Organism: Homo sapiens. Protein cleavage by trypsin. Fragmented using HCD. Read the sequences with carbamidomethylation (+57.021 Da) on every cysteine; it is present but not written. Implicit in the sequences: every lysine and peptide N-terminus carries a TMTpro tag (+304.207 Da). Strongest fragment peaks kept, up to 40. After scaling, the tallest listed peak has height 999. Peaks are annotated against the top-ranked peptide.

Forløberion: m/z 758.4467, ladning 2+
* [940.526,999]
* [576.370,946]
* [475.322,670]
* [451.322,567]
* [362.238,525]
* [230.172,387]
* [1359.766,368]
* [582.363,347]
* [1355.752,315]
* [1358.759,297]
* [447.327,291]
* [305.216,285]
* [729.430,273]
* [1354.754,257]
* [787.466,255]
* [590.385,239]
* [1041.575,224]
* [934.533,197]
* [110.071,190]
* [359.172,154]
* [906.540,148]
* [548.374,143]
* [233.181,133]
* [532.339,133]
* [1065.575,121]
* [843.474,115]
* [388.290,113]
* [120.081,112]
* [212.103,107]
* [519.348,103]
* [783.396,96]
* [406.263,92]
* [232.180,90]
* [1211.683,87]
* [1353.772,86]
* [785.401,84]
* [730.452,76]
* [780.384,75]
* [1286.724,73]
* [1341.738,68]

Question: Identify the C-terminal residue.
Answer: It is lysine (K).

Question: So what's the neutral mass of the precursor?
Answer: 1514.879 Da; that is (m/z − 1.00728) times 2.

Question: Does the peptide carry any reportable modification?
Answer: Negative.

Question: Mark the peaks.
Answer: {"451.322": "y1", "582.363": "y2", "729.430": "y3", "843.474": "y4", "940.526": "y5", "1041.575": "y6", "362.238": "b1", "475.322": "b2", "576.370": "b3", "787.466": "b5", "934.533": "b6", "1065.575": "b7", "447.327": "a2", "548.374": "a3", "906.540": "a6", "212.103": "int PN", "359.172": "int PNF", "120.081": "F immonium", "305.216": "whole tag"}

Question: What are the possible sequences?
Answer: GITPNFMK
Estimated probability: 99%

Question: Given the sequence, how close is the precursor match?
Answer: Calculation gives m/z 758.4461, hence an error of +0.8 ppm.

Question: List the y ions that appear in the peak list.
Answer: y1, y2, y3, y4, y5 and y6.